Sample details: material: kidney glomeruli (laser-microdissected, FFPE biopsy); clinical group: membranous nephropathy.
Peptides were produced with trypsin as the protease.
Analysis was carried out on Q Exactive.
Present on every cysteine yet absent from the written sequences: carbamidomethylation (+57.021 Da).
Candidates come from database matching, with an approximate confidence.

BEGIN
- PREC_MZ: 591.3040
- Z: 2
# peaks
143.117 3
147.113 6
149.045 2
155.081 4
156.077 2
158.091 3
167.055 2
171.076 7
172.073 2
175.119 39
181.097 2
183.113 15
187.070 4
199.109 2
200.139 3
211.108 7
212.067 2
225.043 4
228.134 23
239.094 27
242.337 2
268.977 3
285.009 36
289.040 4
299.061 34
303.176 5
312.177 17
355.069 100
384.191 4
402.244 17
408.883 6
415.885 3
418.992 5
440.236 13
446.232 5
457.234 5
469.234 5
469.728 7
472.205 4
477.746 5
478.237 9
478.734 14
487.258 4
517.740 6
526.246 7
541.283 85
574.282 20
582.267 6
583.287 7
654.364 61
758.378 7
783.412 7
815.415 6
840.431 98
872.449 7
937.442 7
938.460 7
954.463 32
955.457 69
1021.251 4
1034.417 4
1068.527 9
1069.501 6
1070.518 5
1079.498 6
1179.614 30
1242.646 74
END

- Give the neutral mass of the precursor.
  By the relation M = (m/z − 1.00728) × 2, M is 1180.593 Da.

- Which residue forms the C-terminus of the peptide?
  That is arginine (R).

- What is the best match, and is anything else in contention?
  - LNNGEITQHR [0.99]

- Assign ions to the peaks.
  158.091 y1-NH3; 172.073 int(NG); 175.119 y1; 187.070 int(GE); 200.139 a2; 211.108 b2-NH3; 228.134 b2; 312.177 y2; 440.236 y3; 526.246 y9-NH3++; 541.283 y4; 654.364 y5; 783.412 y6; 840.431 y7; 937.442 y8-NH3; 1068.527 y9

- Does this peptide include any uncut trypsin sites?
  It has none.

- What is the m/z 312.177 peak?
  mz=312.177; ion=y2; description=the last 2 residues (HR), charge 1+

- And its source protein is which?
  C4b-binding protein alpha chain (C4BPA, P04003), residues 370 to 379.